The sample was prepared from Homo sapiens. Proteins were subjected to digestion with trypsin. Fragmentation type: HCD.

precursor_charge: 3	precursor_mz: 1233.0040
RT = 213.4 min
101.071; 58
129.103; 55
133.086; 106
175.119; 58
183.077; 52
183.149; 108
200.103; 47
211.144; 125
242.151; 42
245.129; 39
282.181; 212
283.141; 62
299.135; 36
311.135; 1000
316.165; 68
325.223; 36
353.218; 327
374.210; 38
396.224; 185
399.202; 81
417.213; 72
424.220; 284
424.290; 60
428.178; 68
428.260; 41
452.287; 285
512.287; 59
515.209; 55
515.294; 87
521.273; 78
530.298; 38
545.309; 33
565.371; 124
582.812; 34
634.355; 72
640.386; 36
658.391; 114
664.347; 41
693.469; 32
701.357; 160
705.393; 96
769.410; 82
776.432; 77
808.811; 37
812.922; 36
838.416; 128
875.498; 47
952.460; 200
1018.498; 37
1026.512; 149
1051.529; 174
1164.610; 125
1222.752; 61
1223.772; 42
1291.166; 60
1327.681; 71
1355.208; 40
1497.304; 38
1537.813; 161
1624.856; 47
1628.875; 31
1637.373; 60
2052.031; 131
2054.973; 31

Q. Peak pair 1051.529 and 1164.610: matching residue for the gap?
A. The interval measures 113.081 and matches leucine or isoleucine (L/I), residue mass 113.084.

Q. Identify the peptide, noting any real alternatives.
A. {"[Gln->pyro-Glu]-QAQIPLAAVIKPFATIPSNESPLYLVNHGESGPVR": "very high"}

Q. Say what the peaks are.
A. y1 at 175.119, y4 at 428.260, y5 at 515.294, y7 at 701.357, y8 at 838.416, y9 at 952.460, y10 at 1051.529, y11 at 1164.610, y11^2 at 582.812, y12 at 1327.681, y12^2 at 664.347, y14 at 1537.813, y14^2 at 769.410, y15 at 1624.856, y15^2 at 812.922, y19 at 2052.031, y19^2 at 1026.512, y24^2 at 1291.166, y25^2 at 1355.208, y31^2 at 1637.373, b2 at 183.077, b3 at 311.135, b4 at 424.220, b5 at 521.273, b6 at 634.355, b7 at 705.393, b8 at 776.432, b9 at 875.498, y31-NH3^2 at 1628.875, a3 at 283.141, a4 at 396.224, int(IP-CO) at 183.149, int(AQ) at 200.103, int(IP) at 211.144, int(QI) at 242.151, int(PF) at 245.129, int(PLA) at 282.181, int(PSN) at 299.135, int(PFA) at 316.165, int(PLAA) at 353.218, int(PLY) at 374.210, int(PFAT) at 417.213, int(PSNE) at 428.178, int(QIPL) at 452.287, int(PSNES) at 515.209, int(PFATI) at 530.298, int(PLAAVI) at 565.371, imm. Q at 101.071

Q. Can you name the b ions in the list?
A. b2, b3, b4, b5, b6, b7, b8 and b9.

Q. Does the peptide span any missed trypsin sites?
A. Zero.